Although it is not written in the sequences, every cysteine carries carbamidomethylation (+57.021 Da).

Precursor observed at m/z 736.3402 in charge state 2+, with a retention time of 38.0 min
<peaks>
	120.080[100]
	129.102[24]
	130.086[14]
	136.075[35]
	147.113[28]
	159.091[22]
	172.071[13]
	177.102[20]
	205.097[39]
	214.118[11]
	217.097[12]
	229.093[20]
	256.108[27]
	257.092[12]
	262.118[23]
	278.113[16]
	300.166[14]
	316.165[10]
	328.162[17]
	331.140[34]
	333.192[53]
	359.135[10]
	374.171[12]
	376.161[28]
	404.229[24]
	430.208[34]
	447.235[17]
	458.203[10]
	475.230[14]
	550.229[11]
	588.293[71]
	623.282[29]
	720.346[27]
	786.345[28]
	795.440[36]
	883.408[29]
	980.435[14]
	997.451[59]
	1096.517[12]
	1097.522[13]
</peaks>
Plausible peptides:
1. FGGNVNYNW[Oxidation]AWK | 75%
2. other | 25%
Labelled peaks: 147.113: y(1); 333.192: y(2); 404.229: y(3); 720.346: y(5); 883.408: y(6); 997.451: y(7); 1096.517: y(8); 205.097: b(2); 262.118: b(3); 376.161: b(4); 475.230: b(5); 129.102: y(1)-H2O; 130.086: y(1)-NH3; 316.165: y(2)-NH3; 588.293: y(4)-H2O; 359.135: b(4)-NH3; 458.203: b(5)-NH3; 177.102: a(2); 447.235: a(5); 172.071: internal GN; 214.118: internal NV; 229.093: internal GGN; 278.113: internal NY; 328.162: internal NVN; 120.080: F immonium; 136.075: Y immonium; 159.091: W immonium; 1097.522: y(8) isotope

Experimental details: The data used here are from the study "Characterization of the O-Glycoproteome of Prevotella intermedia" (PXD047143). The sample material stems from Prevotella intermedia ATCC 25611 = DSM 20706. The sample: strain: ATCC 25611. The peptides result from digestion with trypsin. The instrument was Orbitrap Fusion Lumos.